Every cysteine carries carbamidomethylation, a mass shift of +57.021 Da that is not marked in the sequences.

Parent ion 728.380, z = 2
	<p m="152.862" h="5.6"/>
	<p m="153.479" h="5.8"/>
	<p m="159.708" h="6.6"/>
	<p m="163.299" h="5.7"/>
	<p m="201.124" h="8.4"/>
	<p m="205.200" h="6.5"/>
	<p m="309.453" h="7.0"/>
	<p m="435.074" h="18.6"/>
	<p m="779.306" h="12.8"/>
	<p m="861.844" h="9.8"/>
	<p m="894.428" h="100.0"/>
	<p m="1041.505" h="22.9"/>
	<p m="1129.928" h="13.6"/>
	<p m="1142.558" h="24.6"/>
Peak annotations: 894.428 y7; 1041.505 y8 +F; 1142.558 y9 +T; 201.124 b2 +LS
Top candidate: LSITFPENYPFK (prob. 90%)
Calculated mass: 1454.7446 Da
Explained intensity: 63%
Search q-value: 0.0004
From protein: UBC core domain-containing protein (GSPATT00013520001, A0D4V6)
Neutral mass: 1454.745 Da

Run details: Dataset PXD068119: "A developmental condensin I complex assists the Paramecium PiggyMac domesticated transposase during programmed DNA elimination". The biological source of the sample is Paramecium tetraurelia. Digestion of the proteins employed trypsin. Measurements were performed with timsTOF Pro 2 as the instrument.